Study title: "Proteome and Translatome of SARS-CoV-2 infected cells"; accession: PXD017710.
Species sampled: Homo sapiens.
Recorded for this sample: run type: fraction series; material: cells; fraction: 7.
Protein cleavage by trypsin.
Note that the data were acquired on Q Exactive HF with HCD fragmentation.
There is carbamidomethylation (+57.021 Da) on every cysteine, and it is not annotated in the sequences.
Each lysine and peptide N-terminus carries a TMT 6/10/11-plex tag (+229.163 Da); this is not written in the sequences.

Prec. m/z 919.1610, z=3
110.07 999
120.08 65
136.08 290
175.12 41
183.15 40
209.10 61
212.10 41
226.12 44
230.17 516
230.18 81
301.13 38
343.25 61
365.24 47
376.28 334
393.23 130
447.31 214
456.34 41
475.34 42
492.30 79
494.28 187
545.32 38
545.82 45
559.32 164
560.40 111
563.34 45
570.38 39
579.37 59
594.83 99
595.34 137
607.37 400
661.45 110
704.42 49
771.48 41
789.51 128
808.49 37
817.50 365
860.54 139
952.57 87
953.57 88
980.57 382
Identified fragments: y1 +K at 376.28 | y2 +A at 447.31 | y3 +L at 560.40 | y4 +T at 661.45 | y5 +Q at 789.51 | y6 +A at 860.54 | b1 +Y at 393.23 | b2 +T at 494.28 | b3 +L at 607.37 | b4 +P at 704.42 | b5 +L at 817.50 | b6 +Y at 980.57 | b7²⁺ +H at 559.32 | b8²⁺ +A at 594.83 | a1 at 365.24 | a3 at 579.37 | a6 at 952.57 | HA internal at 209.10 | YH internal at 301.13 | imm H at 110.07 | imm Y at 136.08 | whole tag at 230.17 | b8²⁺+i at 595.34 | a6+i at 953.57
Hits:
#1 YTLPLYHAM[Oxidation]MGGSEVAQTLAK (prob. 55%)
#2 YTLPLYHAMM[Oxidation]GGSEVAQTLAK (prob. 45%)
Observed mass: 2754.461 Da